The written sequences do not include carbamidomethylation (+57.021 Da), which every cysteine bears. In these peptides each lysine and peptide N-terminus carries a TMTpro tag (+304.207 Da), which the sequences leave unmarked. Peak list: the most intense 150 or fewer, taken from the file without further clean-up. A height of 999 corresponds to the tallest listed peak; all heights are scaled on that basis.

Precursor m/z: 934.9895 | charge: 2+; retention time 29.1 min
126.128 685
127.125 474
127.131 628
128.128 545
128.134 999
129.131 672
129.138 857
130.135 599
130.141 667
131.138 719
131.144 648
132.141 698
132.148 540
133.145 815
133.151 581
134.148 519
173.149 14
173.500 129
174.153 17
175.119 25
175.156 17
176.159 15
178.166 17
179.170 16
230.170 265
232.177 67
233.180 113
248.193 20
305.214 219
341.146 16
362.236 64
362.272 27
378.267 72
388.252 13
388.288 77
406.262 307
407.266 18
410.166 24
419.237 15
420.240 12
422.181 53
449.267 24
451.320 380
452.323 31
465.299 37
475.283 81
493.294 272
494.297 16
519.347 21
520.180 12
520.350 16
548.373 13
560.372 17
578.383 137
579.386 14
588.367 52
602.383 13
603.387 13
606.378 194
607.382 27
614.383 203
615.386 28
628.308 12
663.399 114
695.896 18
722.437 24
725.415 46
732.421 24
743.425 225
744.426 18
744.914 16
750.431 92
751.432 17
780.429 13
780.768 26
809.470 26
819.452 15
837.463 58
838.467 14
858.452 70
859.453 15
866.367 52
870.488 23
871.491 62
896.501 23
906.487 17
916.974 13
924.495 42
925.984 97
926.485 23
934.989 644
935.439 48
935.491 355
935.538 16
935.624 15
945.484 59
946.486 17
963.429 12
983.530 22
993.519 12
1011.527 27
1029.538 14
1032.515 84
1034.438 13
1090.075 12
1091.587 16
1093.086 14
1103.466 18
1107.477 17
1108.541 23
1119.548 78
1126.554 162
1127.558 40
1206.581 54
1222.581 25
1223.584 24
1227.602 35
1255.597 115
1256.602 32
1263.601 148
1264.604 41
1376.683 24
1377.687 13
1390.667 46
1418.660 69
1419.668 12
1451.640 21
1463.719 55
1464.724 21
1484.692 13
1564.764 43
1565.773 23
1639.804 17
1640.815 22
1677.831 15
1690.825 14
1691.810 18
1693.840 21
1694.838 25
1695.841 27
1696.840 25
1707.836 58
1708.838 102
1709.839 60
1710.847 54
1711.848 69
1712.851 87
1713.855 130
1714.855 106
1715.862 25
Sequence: TSIGSSSSDEYK
Confidence in the match: almost certain, 99%
Mass error: -0.8 ppm | Intensity explained: 86% | Backbone bonds with an ion: 11 of 11 | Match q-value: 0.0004 | From protein: Protein piccolo (Pclo, Q9JKS6) | Species: Rattus norvegicus | Precursor neutral mass: 1867.964 Da | Order not fixed by the main ion series: none
Matched peaks: reporter ion 126.128 | reporter ion 127.125 | reporter ion 127.131 | reporter ion 128.128 | reporter ion 128.134 | reporter ion 129.131 | reporter ion 129.138 | reporter ion 130.135 | reporter ion 130.141 | reporter ion 131.138 | reporter ion 131.144 | reporter ion 132.141 | reporter ion 132.148 | reporter ion 133.145 | reporter ion 133.151 | reporter ion 134.148 | whole tag 305.214 | a1 378.267 | b1 406.262 | b1 isotope 407.266 | y1 451.320 | y1 isotope 452.323 | a2 465.299 | b2-H2O 475.283 | b2 493.294 | b2 isotope 494.297 | a3 578.383 | a3 isotope 579.386 | b3-H2O 588.367 | b3 606.378 | b3 isotope 607.382 | y2 614.383 | y2 isotope 615.386 | b4 663.399 | a5 722.437 | y3-H2O 725.415 | b5-H2O 732.421 | y3 743.425 | y3 isotope 744.426 | b5 750.431 | b5 isotope 751.432 | a6 809.470 | b6-H2O 819.452 | b6 837.463 | b6 isotope 838.467 | y4 858.452 | y4 isotope 859.453 | a7 896.501 | b7-H2O 906.487 | b7 924.495 | parent-H2O²⁺ 925.984 | parent-H2O²⁺ isotope 926.485 | parent²⁺ 934.989 | parent²⁺ isotope 935.491 | y5 945.484 | y5 isotope 946.486 | a8 983.530 | b8-H2O 993.519 | b8 1011.527 | y6 1032.515 | b9-H2O 1108.541 | y7 1119.548 | b9 1126.554 | b9 isotope 1127.558 | y8 1206.581 | a10 1227.602 | b10 1255.597 | b10 isotope 1256.602 | y9 1263.601 | y9 isotope 1264.604 | y10 1376.683 | y10 isotope 1377.687 | a11 1390.667 | b11 1418.660 | b11 isotope 1419.668 | y11 1463.719 | y11 isotope 1464.724

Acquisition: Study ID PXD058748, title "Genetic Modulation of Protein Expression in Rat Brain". The sample derives from Rattus norvegicus. Experimental condition: material: whole brain. Digest: trypsin. Instrument: Orbitrap Fusion; fragmentation: HCD.